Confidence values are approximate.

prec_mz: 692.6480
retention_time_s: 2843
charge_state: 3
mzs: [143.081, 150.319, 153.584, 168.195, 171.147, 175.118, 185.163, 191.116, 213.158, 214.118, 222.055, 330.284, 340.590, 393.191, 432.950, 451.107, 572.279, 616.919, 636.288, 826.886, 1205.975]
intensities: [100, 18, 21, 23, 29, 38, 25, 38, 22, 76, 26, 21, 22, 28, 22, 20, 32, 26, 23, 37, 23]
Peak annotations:
175.118  y1 +R
393.191  y3 +AM[+15.9949]
143.081  b2 +AA
214.118  b3 +A
572.279  y5-CH4SO
ID: AAAFC[+57.0215]ANQQLDHLNEAM[+15.9949]R
Probability: 90%
Close rivals: none close
Calculated monoisotopic mass: 2074.9313 Da | Matched intensity: 41% | Bonds covered: 4 of 17 | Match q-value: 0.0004 | Organism: Nitrospira moscoviensis | Residues whose order the peaks leave open: F4-E15, A16-M17

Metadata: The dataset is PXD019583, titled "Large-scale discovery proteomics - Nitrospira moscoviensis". The sample derives from Nitrospira moscoviensis. Deep discovery proteomics of the nitrite-oxidizing bacterium Nitrospira moscoviensis grown on nitrite in a membrane bioreactor, to confirm expression of a genome-scale metabolic model. A soluble/whole-cell protein digest was split into 8 high pH reversed-phase fractions, and a membrane protein fraction was digested with five protease schemes; each was injected in duplicate. Proteins were subjected to digestion with trypsin. Mass spectrometer used: Q Exactive.